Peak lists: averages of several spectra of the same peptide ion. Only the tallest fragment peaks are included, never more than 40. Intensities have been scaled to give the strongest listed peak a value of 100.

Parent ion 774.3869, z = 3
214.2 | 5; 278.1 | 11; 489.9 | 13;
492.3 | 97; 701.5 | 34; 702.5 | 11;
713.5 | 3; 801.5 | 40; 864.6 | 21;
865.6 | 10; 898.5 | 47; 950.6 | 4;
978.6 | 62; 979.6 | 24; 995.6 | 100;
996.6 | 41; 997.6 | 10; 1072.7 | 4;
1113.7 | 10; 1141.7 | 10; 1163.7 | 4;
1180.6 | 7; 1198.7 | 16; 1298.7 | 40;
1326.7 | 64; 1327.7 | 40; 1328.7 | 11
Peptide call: RGPPPPVYGGYGQPPPPDPYGR (90%)
Mods: none
Chemical formula: C108H153N29O29
Theoretical neutral mass: 2320.1389 Da
Explained intensity: 89%
Bond coverage: 9 of 21
Matched peaks:
mz,ion
492.3,y4
801.5,y7 +PPD
898.5,y8 +P
995.6,y9 +P
1180.6,y11 +GQ
701.5,b7
864.6,b8 +Y
978.6,b10 +GG
489.9,b10++
1141.7,b11 +Y
1198.7,b12 +G
1326.7,b13 +Q
1163.7,y11-NH3
950.6,a10
1113.7,a11
702.5,b7 M+1
865.6,b8 M+1
979.6,b10 M+1
996.6,y9 M+1
1327.7,b13 M+1

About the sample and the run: The analysed material came from Zea mays. Ions fragmented via HCD. Low-resolution MS/MS; allow 0.5 m/z on fragment masses.